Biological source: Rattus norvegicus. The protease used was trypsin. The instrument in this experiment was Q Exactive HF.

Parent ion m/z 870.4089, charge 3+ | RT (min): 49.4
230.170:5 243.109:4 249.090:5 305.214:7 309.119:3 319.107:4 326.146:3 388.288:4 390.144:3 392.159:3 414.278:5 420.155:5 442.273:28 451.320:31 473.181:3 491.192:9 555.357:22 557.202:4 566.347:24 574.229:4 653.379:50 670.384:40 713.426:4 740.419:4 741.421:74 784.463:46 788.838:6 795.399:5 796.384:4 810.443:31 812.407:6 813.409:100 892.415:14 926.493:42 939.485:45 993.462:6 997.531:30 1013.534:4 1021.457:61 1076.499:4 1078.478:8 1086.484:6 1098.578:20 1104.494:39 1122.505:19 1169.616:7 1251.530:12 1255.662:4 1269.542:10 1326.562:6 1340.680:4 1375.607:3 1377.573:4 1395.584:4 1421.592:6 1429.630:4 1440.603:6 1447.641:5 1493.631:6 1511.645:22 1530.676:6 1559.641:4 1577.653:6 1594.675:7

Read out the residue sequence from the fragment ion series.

Precursor: m/z 870.4089; charge: 3+; neutral mass: 2608.205 Da.

Take water plus a proton (19.018) as the start and read the y series from the C-terminus:
y1 451.320: +432.302 = K(+304.21)
y2 566.347: +115.027 = D
y3 653.379: +87.032 = S
y4 813.409: +160.030 = C(+57.02)
y5 926.493: +113.084 = L/I
y6 997.531: +71.038 = A
y7 1098.578: +101.047 = T
y8 1169.616: +71.038 = A
y10 1340.680: +171.064 = possibly G + N
MH+ exceeds the last y ion by 1268.53, corresponding to unidentified residues

Starting from a proton (1.007), the b series reads from the N-terminus:
b1 442.273: +441.266 = H with the terminal +304.21
b2 555.357: +113.084 = L/I
b3 670.384: +115.027 = D
b4 741.421: +71.037 = A
b5 892.415: +150.994 = C(+47.98)
b6 1021.457: +129.042 = E
b7 1122.505: +101.048 = T
b8 1269.542: +147.037 = M(+15.99)
b9 1326.562: +57.020 = G
b10 1440.603: +114.041 = N
b11 1511.645: +71.042 = A

The matched peptide reads [TMTpro]-HLDAC[Trioxidation]ETM[Oxidation]GNATAIC[Carbamidomethyl]SDK[TMTpro] and has a calculated mass of 2608.206 Da. The steps do not tell L from I, so the letters chosen there are not shown by the ladders.

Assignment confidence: strong
Peak labels:
y4 813.41
b4 741.42
b6 1021.46
y3 653.38
y5 926.49
b3 670.38
b7-H2O 1104.49
y1 451.32
y6 997.53
b1 442.27
y2 566.35
b11 1511.65
b2 555.36
y7 1098.58
b7 1122.51
b5 892.42
b8-H2O 1251.53
b8 1269.54
b12-H2O 1594.68
y8 1169.62
whole tag 305.21
b10 1440.60
a6 993.46
b11-H2O 1493.63
b9 1326.56
a1 414.28
int TM[Oxidation]GN 420.16
b11-CH4SO 1447.64
int TM[Oxidation] 249.09
y4-H2O 795.40
y10 1340.68
a4 713.43
int M[Oxidation]GN 319.11
int GNA 243.11
y4-NH3 796.38
int M[Oxidation]GNA 390.14